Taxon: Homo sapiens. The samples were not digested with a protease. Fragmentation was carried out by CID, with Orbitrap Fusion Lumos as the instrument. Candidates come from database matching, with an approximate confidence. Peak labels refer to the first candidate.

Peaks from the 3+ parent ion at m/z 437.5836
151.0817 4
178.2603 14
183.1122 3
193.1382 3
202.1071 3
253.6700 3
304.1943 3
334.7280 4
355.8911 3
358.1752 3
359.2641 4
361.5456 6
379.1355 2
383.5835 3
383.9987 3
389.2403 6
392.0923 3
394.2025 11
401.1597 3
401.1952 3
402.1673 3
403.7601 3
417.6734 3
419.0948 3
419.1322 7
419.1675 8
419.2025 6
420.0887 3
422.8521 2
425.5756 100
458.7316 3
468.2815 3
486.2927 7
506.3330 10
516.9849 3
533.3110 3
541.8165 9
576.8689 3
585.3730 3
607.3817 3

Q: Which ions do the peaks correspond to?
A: y4^2+ at 253.6700; y5^2+ at 304.1943; b3-H2O at 358.1752; y3 at 359.2641; y9^3+ at 361.5456; b7-H2O^2+ at 394.2025; y7^2+ at 403.7601; y8^2+ at 468.2815; y4 at 506.3330; y9^2+ at 541.8165; y5 at 607.3817

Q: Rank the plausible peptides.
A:
1. EVFEKATFIKV, confident